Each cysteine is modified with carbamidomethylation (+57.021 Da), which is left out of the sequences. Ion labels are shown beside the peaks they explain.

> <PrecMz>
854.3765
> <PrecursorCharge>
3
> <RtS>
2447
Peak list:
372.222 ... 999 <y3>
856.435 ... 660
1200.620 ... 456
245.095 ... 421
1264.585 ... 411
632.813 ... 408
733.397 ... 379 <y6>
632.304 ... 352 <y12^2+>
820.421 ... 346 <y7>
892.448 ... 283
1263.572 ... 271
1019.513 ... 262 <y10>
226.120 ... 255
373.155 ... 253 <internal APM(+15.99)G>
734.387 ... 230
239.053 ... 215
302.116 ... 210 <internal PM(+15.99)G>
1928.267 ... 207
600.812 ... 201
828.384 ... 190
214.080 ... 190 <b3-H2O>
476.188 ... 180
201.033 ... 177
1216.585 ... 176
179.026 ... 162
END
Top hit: SSGSMSSSPSSSGTAPM(+15.99)GAASPYTPQK
Confidence: low
Other contenders: none
Measured neutral mass: 2560.108 Da

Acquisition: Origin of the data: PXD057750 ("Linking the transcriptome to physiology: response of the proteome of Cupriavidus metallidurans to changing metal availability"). The sample was prepared from Cupriavidus metallidurans CH34. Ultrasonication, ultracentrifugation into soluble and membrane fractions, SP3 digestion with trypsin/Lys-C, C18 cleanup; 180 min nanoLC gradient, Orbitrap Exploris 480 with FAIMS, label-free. Experimental condition: medium: Tris-buffered mineral salt medium with sodium gluconate. Enzyme used for proteolysis: trypsin. Mass spectrometer Orbitrap Exploris 480, fragmentation HCD.